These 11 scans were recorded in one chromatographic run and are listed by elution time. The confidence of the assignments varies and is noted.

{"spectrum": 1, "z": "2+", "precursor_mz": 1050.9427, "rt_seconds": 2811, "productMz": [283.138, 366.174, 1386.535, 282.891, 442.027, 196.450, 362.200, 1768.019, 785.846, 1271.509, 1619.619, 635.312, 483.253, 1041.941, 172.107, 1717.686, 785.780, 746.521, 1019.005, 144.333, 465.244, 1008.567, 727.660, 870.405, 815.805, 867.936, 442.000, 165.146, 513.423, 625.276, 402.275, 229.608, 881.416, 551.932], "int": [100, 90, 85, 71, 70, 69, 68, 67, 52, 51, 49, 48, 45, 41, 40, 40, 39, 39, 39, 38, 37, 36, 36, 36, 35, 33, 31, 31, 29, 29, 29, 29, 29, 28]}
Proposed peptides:
#1 PGQTVTMDC[+57.0215]NTC[+57.0215]TC[+57.0215]ISQK | 90%
Elemental formula: C81H137N25O32S4 | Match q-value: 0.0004 | Neutral mass: 2099.871 Da
Fragment annotation: 283.138 is b_3 | 362.200 is y_3 | 366.174 is b_4-H2O | 465.244 is b_5-H2O | 483.253 is b_5 | 635.312 is y_5 | 1041.941 is parent-H2O²⁺ | 1271.509 is y_10 | 1386.535 is y_11 | 1717.686 is y_14

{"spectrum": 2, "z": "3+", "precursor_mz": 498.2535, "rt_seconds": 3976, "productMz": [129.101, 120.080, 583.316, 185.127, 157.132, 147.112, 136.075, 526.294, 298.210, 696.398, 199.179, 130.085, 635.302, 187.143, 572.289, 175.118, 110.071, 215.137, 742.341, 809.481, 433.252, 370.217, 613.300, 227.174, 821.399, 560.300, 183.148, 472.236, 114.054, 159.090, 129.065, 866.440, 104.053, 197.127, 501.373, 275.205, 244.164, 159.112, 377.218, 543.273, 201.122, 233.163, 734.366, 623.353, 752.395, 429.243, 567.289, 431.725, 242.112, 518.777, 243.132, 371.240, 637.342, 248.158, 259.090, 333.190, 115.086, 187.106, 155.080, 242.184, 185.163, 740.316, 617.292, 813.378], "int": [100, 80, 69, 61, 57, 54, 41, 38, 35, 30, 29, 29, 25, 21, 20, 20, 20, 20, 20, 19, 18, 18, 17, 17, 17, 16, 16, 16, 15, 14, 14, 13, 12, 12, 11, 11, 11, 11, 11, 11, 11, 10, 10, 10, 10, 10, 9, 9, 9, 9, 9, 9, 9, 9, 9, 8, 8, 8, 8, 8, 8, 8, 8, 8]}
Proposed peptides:
#1 KLDDAQSVEEMVK with an M+1 precursor | 99%
Elemental formula: C62H106N16O24S | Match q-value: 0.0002 | Neutral mass: 1491.739 Da (M+1 peak)
Fragment annotation: 104.053 is imm M | 129.101 is y_1-H2O | 130.085 is y_1-NH3 | 147.112 is y_1 | 242.184 is b_2 | 377.218 is y_3 | 472.236 is b_4 | 543.273 is b_5 | 617.292 is y_5-H2O | 635.302 is y_5 | 734.366 is y_6 | 821.399 is y_7

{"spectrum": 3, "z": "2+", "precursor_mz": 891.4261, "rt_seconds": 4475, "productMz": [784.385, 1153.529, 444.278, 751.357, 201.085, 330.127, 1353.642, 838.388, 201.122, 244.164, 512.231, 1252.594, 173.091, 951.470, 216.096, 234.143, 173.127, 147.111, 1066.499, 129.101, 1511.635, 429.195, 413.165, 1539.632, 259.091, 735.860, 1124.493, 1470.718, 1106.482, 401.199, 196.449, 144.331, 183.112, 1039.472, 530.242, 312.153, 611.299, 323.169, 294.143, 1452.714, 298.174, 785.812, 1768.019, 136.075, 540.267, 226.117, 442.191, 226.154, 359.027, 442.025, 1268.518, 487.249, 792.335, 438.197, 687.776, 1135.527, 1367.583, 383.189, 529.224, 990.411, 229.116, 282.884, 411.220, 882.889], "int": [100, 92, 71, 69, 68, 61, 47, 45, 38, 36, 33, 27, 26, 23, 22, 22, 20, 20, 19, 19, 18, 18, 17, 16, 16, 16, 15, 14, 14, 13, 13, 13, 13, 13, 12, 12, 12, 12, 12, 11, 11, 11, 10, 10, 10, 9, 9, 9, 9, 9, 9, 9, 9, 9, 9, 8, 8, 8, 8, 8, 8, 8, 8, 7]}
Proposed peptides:
#1 AEEVTVSDLSPNTEYK | 98%
Elemental formula: C76H120N18O31 | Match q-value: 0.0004 | Neutral mass: 1780.838 Da
Fragment annotation: 129.101 is y_1-H2O | 136.075 is imm Y | 147.111 is y_1 | 173.091 is a_2 | 173.127 is internal VT-CO | 183.112 is internal VT-H2O | 201.085 is b_2 | 201.122 is internal VT | 216.096 is internal NT | 229.116 is internal EV | 259.091 is internal EE | 298.174 is internal LSP | 330.127 is b_3 | 401.199 is a_4 | 429.195 is b_4 | 442.191 is internal PNTE | 512.231 is b_5-H2O | 530.242 is b_5 | 540.267 is y_4 | 611.299 is b_6-H2O | 751.357 is y_6 | 838.388 is y_7 | 951.470 is y_8 | 1066.499 is y_9 | 1135.527 is y_10-H2O | 1153.529 is y_10 | 1252.594 is y_11 | 1353.642 is y_12 | 1452.714 is y_13

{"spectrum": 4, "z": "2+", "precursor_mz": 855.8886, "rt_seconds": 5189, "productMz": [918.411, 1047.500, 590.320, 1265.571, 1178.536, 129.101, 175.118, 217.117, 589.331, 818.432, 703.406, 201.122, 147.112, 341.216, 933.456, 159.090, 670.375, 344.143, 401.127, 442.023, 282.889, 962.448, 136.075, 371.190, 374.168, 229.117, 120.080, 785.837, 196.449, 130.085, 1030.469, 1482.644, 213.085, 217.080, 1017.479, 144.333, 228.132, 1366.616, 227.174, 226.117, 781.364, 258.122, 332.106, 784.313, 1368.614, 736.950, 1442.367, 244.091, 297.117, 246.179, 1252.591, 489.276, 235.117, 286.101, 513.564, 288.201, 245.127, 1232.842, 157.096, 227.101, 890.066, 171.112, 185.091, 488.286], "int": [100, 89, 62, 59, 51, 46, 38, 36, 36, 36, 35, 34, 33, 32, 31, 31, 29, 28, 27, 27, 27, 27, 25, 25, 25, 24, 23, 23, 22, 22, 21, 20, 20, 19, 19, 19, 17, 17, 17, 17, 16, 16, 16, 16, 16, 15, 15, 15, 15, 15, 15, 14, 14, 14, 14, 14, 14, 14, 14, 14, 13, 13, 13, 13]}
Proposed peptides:
#1 IDDTSMNDDITNSLR with an M+1 precursor | 99%
Elemental formula: C67H112N20O30S | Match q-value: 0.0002 | Neutral mass: 1709.763 Da (M+1 peak)
Fragment annotation: 175.118 is y_1 | 201.122 is a_2 | 229.117 is b_2 | 288.201 is y_2 | 332.106 is internal DDT | 344.143 is b_3 | 489.276 is y_4 | 590.320 is y_5 | 703.406 is y_6 | 818.432 is y_7 | 933.456 is y_8 | 1030.469 is y_9-NH3 | 1047.500 is y_9 | 1178.536 is y_10 | 1265.571 is y_11 | 1366.616 is y_12

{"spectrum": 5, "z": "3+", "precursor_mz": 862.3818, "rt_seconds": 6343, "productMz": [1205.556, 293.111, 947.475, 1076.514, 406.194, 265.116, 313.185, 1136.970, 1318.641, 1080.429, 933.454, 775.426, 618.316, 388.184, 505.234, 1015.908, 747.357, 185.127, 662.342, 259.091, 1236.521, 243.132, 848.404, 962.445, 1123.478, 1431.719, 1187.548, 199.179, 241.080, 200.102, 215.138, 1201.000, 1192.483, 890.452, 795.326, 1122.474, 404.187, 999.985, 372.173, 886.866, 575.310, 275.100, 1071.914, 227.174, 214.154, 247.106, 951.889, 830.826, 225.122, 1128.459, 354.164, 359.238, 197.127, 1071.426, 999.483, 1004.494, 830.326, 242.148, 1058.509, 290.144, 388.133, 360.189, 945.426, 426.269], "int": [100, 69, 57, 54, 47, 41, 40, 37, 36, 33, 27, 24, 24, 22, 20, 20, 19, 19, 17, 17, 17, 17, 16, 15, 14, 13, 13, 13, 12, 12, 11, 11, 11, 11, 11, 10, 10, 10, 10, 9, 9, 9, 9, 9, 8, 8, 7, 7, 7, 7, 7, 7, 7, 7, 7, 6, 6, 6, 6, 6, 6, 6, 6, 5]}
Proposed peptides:
#1 IAQLEEELEEEQC[+57.0215]NTELTNDR with a sodium ion in place of a proton (+21.982 Da) (unlocalised) | 90%
Neutral mass: 2584.124 Da
Fragment annotation: 185.127 is b_2 | 290.144 is y_2 | 313.185 is b_3 | 354.164 is internal LEE-H2O | 372.173 is internal LEE | 388.133 is internal EEE | 404.187 is y_3 | 426.269 is b_4 | 505.234 is y_4 | 618.316 is y_5 | 747.357 is y_6 | 830.326 is y_13²⁺ | 830.826 is y_13²⁺ 13C | 848.404 is y_7 | 886.866 is y_14²⁺ | 945.426 is y_8-NH3 | 962.445 is y_8 | 1015.908 is y_16²⁺ | 1071.426 is y_17-H2O²⁺ | 1071.914 is y_17-NH3²⁺ | 1080.429 is y_17²⁺ | 1122.474 is y_9 | 1123.478 is y_9 13C | 1128.459 is y_18-NH3²⁺ | 1136.970 is y_18²⁺ | 1192.483 is y_19-NH3²⁺ | 1201.000 is y_19²⁺ | 1236.521 is y_20²⁺

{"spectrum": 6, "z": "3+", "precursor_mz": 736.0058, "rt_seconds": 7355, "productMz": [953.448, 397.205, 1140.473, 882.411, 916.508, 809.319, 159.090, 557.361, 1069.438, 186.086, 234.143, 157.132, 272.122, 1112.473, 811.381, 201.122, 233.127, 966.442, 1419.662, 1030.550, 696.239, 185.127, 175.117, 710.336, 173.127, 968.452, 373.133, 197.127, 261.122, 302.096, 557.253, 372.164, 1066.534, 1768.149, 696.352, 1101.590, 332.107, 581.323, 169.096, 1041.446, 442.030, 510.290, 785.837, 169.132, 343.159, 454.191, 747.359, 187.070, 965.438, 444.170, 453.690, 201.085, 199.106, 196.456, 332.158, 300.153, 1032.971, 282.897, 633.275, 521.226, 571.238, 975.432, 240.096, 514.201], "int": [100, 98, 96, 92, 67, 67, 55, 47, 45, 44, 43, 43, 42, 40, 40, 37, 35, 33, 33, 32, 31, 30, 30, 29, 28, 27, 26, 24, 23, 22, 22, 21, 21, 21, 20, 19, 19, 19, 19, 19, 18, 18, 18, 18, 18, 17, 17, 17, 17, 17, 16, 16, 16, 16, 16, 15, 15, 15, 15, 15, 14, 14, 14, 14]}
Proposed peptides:
#1 AAEATDDIPYAIAADDAIYSK with a sodium ion in place of a proton (+21.982 Da); the site is not settled | 90%
Neutral mass: 2204.996 Da
Fragment annotation: 199.106 is y_3²⁺ | 234.143 is y_2 | 272.122 is b_3 | 300.153 is internal DAI | 302.096 is internal ADD | 332.158 is internal PYA | 343.159 is b_4 | 373.133 is internal AADD | 397.205 is y_3 | 510.290 is y_4 | 581.323 is y_5 | 696.239 is b_7 | 696.352 is y_6 | 809.319 is b_8 | 811.381 is y_7 | 882.411 is y_8 | 953.448 is y_9 | 1041.446 is a_10 | 1066.534 is y_10 | 1069.438 is b_10 | 1112.473 is a_11 | 1140.473 is b_11

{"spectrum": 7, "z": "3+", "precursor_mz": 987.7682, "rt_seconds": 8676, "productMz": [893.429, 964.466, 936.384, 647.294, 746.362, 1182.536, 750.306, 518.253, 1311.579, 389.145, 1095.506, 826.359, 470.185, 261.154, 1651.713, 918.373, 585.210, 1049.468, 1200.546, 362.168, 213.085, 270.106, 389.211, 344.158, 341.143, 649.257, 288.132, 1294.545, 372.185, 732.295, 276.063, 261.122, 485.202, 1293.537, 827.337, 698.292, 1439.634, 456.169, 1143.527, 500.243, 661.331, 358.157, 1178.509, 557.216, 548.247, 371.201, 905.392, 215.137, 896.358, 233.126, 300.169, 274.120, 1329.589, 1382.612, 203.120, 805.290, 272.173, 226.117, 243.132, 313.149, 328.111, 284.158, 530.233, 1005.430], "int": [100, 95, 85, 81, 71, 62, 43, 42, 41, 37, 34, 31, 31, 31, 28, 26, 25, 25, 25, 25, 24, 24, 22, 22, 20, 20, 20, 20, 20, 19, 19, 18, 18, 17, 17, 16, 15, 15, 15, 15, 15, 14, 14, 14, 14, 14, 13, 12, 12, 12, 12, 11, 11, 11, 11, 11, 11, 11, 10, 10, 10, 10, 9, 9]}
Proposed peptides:
#1 IC[+57.0215]DPYTWLEDP[+15.9949]DGAESMAFVEEQNK with an M+1 precursor | 90%
Elemental formula: C128H186N30O47S2 | Neutral mass: 2960.283 Da (M+1 peak)
Fragment annotation: 213.085 is internal DP | 215.137 is internal LE-CO | 233.126 is internal PY-CO | 243.132 is internal LE | 261.122 is internal PY | 261.154 is y_2 | 272.173 is internal WL-CO | 274.120 is b_2 | 276.063 is internal C[+57.0215]D | 288.132 is internal TW | 300.169 is internal WL | 344.158 is internal PYT-H2O | 358.157 is internal LED | 362.168 is internal PYT | 371.201 is y_3-H2O | 372.185 is y_3-NH3 | 389.145 is b_3 | 389.211 is y_3 | 500.243 is y_4-H2O | 518.253 is y_4 | 548.247 is internal PYTW | 647.294 is y_5 | 649.257 is b_5 | 661.331 is internal PYTWL | 732.295 is b_6-H2O | 746.362 is y_6 | 750.306 is b_6 | 893.429 is y_7 | 918.373 is b_7-H2O | 936.384 is b_7 | 964.466 is y_8 | 1049.468 is b_8 | 1095.506 is y_9 | 1178.509 is b_9 | 1182.536 is y_10 | 1293.537 is b_10 | 1294.545 is y_11-NH3 | 1311.579 is y_11 | 1382.612 is y_12 | 1439.634 is y_13

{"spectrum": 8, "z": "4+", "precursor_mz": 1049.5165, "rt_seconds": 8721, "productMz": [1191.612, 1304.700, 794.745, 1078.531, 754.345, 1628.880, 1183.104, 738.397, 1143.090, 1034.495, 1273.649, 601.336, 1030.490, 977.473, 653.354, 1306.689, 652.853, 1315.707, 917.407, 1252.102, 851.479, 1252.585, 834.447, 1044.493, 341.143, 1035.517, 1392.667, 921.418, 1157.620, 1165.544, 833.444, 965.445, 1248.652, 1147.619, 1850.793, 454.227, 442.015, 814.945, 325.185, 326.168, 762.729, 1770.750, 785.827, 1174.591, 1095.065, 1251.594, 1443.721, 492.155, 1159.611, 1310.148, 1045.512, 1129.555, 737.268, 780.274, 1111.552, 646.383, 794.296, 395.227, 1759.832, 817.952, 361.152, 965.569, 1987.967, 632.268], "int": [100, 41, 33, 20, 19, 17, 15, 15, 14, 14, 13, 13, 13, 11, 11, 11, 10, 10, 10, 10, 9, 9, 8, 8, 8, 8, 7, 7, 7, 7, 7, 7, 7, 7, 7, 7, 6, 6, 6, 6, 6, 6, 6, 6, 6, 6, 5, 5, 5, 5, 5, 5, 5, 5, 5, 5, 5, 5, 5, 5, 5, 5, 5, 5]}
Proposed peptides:
#1 MNMDRMGPGPNGPMVNIPPSLMNNPNIPNEIIHGLQAGR with an M+1 precursor | 40%
#2 MNMDRMGPGPN[+0.9840]GPMVNIPPSLMNNPNIPNEIIHGLQAGR | 10%
#3 something else | 50%
Either deamidation, or the instrument picked a heavier isotope.
Neutral mass: 4194.037 Da (M+1 peak)
Fragment annotation for the leading candidate: 325.185 is internal NIP | 341.143 is internal PNE | 395.227 is internal IPPS | 454.227 is internal IPNE | 492.155 is b_4 | 601.336 is y_6 | 652.853 is y_12²⁺ | 653.354 is y_12²⁺ 13C | 738.397 is y_7 | 794.745 is y_22³⁺ | 814.945 is y_15²⁺ | 834.447 is y_8-NH3 | 851.479 is y_8 | 1143.090 is y_21²⁺ | 1183.104 is y_22-NH3²⁺ | 1191.612 is y_22²⁺ | 1304.700 is y_12 | 1628.880 is y_15

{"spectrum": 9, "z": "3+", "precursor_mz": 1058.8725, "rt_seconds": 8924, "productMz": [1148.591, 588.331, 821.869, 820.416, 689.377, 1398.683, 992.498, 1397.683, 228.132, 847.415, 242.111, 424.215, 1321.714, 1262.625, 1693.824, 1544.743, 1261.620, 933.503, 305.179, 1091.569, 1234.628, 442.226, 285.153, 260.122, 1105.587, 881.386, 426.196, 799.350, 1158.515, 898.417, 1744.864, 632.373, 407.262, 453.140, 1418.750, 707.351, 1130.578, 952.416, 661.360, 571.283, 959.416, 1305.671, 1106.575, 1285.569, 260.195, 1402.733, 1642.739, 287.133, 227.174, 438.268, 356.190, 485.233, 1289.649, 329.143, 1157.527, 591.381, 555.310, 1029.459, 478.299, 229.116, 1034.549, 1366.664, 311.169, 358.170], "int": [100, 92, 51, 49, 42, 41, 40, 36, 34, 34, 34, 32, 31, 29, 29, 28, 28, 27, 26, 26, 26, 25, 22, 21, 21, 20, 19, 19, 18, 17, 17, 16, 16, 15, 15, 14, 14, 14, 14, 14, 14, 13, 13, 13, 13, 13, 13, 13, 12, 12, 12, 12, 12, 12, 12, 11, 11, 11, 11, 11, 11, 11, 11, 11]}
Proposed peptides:
#1 NLGAEAQDVMQQATNAILRGGTIMTPSVSAK with an M+2 precursor | 80%
#2 NLGAEAQDVMQQATN[+0.9840]AILRGGTIMTPSVSAK with an M+1 precursor | 15%
Either deamidation, or the instrument picked a heavier isotope.
Neutral mass: 3173.596 Da (M+2 peak)
Fragment annotation for the leading candidate: 228.132 is b_2 | 285.153 is b_3 | 287.133 is internal ATN | 305.179 is y_3 | 329.143 is internal EAQ | 356.190 is b_4 | 358.170 is internal ATNA | 442.226 is internal PSVSA | 485.233 is b_5 | 588.331 is y_6 | 689.377 is y_7 | 799.350 is b_8 | 820.416 is y_8 | 881.386 is b_9-NH3 | 898.417 is b_9 | 933.503 is y_9 | 1029.459 is b_10 | 1034.549 is y_10 | 1091.569 is y_11 | 1130.578 is y_12-H2O | 1148.591 is y_12 | 1157.527 is b_11 | 1285.569 is b_12 | 1642.739 is b_16

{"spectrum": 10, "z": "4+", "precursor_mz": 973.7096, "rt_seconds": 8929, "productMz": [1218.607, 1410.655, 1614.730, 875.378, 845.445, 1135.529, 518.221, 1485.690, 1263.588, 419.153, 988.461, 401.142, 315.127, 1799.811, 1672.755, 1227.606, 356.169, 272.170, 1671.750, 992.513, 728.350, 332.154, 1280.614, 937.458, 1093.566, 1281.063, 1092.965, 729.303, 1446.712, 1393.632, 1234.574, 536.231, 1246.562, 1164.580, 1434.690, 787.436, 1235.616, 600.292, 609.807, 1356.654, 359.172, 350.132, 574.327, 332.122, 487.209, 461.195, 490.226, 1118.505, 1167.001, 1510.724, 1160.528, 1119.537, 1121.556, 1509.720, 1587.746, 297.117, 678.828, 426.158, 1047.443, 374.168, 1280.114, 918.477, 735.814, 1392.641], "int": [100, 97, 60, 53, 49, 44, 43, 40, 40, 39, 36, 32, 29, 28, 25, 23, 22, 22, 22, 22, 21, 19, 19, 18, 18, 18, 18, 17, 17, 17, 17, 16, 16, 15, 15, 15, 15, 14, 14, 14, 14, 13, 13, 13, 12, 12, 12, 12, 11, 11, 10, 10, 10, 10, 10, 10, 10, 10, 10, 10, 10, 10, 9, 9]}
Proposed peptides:
#1 AHFMIQPLAYHTPDC[+57.0215]GC[+57.0215]QGFIDLPEFPFSLEPR with an M+1 precursor | 90%
Elemental formula: C178H256N44O49S3 | Neutral mass: 3890.809 Da (M+1 peak)
Fragment annotation: 272.170 is y_2 | 356.169 is b_3 | 374.168 is internal PEF | 487.209 is b_4 | 600.292 is b_5 | 609.807 is y_10²⁺ | 728.350 is b_6 | 845.445 is y_7 | 992.513 is y_8 | 1092.965 is b_19²⁺ | 1121.556 is y_9 | 1135.529 is y_29³⁺ | 1218.607 is y_10 | 1446.712 is y_12

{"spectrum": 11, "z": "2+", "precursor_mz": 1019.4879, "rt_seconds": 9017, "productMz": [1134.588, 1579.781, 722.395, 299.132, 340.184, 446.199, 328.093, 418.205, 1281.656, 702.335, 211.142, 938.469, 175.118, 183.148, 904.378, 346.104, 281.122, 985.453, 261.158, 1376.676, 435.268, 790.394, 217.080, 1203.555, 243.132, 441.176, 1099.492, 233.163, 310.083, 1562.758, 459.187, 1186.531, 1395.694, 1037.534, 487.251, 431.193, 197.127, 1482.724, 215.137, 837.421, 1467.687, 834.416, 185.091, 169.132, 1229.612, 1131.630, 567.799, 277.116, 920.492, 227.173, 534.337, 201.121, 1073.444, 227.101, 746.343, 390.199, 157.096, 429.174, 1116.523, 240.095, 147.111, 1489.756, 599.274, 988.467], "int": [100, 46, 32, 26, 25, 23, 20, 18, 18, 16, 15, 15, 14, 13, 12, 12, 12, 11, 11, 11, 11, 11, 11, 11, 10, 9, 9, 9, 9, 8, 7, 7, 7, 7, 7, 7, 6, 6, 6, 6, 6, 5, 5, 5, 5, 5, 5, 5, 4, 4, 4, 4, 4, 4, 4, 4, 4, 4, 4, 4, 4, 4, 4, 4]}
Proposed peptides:
#1 C[+39.9949]TTLPSNFPVTDGMVFLR | 70%
#2 something else | 30%
Neutral mass: 2036.961 Da
Fragment annotation: 157.096 is internal PS-CO | 169.132 is internal PV-CO | 175.118 is y_1 | 183.148 is internal LP-CO | 185.091 is internal PS | 197.127 is internal PV | 201.121 is internal VT | 211.142 is internal LP | 215.137 is internal TL | 217.080 is internal TD | 233.163 is internal FL-CO | 261.158 is internal FL | 281.122 is internal PSN-H2O | 299.132 is internal PSN | 328.093 is b_3-H2O | 346.104 is b_3 | 431.193 is a_4 | 435.268 is y_3 | 441.176 is b_4-H2O | 446.199 is internal PSNF | 459.187 is b_4 | 534.337 is y_4 | 567.799 is y_10²⁺ | 722.395 is y_6 | 790.394 is y_14²⁺ | 837.421 is y_7 | 904.378 is b_8 | 938.469 is y_8 | 1037.534 is y_9 | 1134.588 is y_10 | 1281.656 is y_11 | 1395.694 is y_12 | 1482.724 is y_13 | 1562.758 is y_14-NH3 | 1579.781 is y_14

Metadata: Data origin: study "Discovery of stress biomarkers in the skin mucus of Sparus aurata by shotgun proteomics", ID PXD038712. Species sampled: Sparus aurata. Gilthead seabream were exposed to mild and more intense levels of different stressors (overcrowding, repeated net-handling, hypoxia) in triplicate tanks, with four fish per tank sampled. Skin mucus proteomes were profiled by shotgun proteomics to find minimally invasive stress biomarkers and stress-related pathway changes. The sample: material: skin mucus; treatment: repeated net-handling. Digestion enzyme: trypsin. The instrument used was Q Exactive.